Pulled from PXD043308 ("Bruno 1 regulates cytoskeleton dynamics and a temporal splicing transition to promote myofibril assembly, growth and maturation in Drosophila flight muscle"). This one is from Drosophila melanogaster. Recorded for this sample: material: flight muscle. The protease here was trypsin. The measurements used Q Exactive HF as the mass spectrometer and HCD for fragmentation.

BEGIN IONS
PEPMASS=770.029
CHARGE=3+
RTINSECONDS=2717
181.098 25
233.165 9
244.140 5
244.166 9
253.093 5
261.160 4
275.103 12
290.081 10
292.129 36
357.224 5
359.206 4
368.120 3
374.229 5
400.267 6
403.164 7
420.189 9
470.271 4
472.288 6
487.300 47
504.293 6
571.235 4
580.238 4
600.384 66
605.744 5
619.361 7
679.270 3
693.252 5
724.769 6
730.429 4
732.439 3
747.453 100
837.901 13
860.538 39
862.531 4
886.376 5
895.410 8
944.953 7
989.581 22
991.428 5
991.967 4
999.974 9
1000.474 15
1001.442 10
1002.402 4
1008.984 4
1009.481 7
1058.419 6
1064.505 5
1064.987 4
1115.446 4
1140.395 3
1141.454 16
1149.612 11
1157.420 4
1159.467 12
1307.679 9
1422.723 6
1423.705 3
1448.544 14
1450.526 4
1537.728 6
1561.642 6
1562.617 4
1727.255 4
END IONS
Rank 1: YQQVDHDDGTC[Carbamidomethyl]ELFISRPK 99%
Chemical formula: C99H150N28O34S; Calculated monoisotopic mass: 2307.0590 Da; Explained intensity: 83%; Cleavages seen: 16 of 18; Measured neutral mass: 2307.065 Da
Fragment matches: 244.166: y2 +PK; 400.267: y3 +R; 487.300: y4 +S; 600.384: y5 +I; 747.453: y6 +F; 374.229: y6(2+); 860.538: y7 +L; 989.581: y8 +E; 1149.612: y9 +C[Carbamidomethyl]; 1307.679: y11 +GT; 1537.728: y13 +DD; 837.901: y14(2+) +H; 895.410: y15(2+) +D; 944.953: y16(2+) +V; 1008.984: y17(2+) +Q; 292.129: b2 +YQ; 420.189: b3 +Q; 886.376: b7; 1058.419: b9 +DG; 1159.467: b10 +T; 580.238: b10(2+); 1448.544: b12 +C[Carbamidomethyl]E; 724.769: b12(2+); 1561.642: b13 +L; 470.271: y4-NH3; 730.429: y6-NH3; 999.974: y17-H2O(2+); 1000.474: y17-NH3(2+); 1064.505: y18-NH3(2+); 275.103: b2-NH3; 403.164: b3-NH3; 1141.454: b10-H2O; 571.235: b10-H2O(2+); 233.165: LF-CO internal; 244.140: SR internal; 253.093: DH internal; 261.160: LF internal; 290.081: C[Carbamidomethyl]E internal; 357.224: ISR internal; 368.120: DHD internal; 504.293: FISR internal; 1009.481: y17(2+) M+1